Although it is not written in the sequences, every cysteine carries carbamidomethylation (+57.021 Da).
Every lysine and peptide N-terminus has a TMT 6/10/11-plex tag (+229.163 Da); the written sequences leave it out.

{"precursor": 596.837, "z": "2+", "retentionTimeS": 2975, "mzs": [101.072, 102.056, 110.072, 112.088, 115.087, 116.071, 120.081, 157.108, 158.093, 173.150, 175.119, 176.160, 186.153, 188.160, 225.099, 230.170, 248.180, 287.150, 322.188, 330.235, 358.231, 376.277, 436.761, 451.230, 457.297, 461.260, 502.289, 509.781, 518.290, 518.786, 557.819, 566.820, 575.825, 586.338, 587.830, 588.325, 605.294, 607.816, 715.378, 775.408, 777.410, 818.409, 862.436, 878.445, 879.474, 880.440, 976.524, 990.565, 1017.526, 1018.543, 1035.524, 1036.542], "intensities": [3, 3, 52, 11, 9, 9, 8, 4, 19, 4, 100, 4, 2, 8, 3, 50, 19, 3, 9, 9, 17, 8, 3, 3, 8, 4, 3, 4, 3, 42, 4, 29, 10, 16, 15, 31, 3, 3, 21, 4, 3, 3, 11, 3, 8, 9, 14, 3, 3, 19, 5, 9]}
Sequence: QVEEFRR
Match confidence: 95%
Formula: C49[13C]4H86N15[15N]O15; Calculated mass: 1191.6563 Da; Explained intensity: 55%; Bonds covered: 6 of 6; From protein: Apolipoprotein A-IV (APOA4, M3W955); Species: Felis catus; Order not shown by the fragments: none
Assigned peaks: immonium Q at 101.072 | immonium E at 102.056 | immonium R-NH3 at 112.088 | immonium F at 120.081 | y1-H2O at 157.108 | y1-NH3 at 158.093 | y1 at 175.119 | tag ion at 230.170 | a1 at 330.235 | b1 at 358.231 | b2 at 457.297 | y3-NH3 at 461.260 | b6++ at 509.781 | b3 at 586.338 | p-H2O++ at 587.830 | p-NH3++ at 588.325 | b4 at 715.378 | y6-NH3 at 818.409 | b5 at 862.436 | b6 at 1018.543

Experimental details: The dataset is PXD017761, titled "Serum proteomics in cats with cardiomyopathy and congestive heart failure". The sample material stems from Felis catus. The study looks for serum protein biomarkers of feline primary cardiomyopathy with congestive heart failure. Serum from cats with cardiomyopathy and congestive heart failure, cats with asymptomatic cardiomyopathy and healthy cats was compared by TMT-based quantitative proteomics. Each run is a TMT sixplex pool of five samples plus a pooled internal standard. Conditions of this sample: material: serum. Proteolysis: trypsin. Tandem mass spectra were obtained on Q Exactive.